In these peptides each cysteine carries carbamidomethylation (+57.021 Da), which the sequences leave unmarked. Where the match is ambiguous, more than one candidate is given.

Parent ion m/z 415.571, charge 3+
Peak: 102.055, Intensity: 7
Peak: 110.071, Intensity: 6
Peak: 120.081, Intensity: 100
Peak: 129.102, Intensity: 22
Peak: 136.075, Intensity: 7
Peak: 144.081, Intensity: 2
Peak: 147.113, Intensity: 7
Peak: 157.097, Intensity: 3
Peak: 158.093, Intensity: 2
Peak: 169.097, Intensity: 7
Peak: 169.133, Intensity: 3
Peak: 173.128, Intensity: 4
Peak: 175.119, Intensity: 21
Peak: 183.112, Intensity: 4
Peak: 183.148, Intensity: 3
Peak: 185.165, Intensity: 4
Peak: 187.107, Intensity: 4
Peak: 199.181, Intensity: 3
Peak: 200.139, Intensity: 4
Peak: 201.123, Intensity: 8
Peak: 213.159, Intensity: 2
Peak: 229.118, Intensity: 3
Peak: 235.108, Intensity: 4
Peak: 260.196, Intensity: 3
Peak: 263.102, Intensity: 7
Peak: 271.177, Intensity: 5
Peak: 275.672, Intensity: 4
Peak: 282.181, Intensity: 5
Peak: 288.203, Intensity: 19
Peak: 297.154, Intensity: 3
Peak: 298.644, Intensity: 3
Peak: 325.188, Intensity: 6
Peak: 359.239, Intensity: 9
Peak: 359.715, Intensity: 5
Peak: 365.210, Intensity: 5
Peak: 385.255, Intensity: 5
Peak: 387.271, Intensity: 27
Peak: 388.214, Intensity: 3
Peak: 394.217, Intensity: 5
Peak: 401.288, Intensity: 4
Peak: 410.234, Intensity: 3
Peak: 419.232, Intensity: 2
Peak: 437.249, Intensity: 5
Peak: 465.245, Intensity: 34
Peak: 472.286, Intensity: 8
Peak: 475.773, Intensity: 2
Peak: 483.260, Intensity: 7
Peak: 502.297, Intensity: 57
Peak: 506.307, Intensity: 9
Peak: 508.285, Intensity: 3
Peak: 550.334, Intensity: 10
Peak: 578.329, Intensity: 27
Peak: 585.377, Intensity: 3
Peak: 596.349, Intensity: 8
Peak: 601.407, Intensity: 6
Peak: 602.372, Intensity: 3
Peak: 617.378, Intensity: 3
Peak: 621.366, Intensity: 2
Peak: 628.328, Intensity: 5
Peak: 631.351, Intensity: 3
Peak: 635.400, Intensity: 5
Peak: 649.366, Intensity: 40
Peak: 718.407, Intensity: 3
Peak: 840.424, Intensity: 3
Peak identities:
y1: 175.12
y2: 288.20
y3: 387.27
y4: 502.30
y5: 649.37
y5(2+): 325.19
b5: 483.26
y1-NH3: 158.09
y2-NH3: 271.18
y5-H2O: 631.35
b3-H2O: 297.15
b5-H2O: 465.25
b6-H2O: 578.33
b8-H2O: 840.42
a1: 102.06
int. PA: 169.10
int. VI-CO: 185.17
int. VI: 213.16
int. FD-CO: 235.11
int. FD: 263.10
int. PAI: 282.18
F immonium: 120.08
Ranking:
1. EGKPAIFDVIR	99%
Monoisotopic mass: 1243.6925 Da; Matched intensity: 65%; Bond coverage: 6 of 10; Order not fixed by the main ion series: E1-A5

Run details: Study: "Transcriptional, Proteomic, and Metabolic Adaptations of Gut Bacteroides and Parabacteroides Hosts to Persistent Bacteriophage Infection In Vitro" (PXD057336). Protease for the digest: trypsin. How were the spectra acquired? On Orbitrap Exploris 480, using HCD.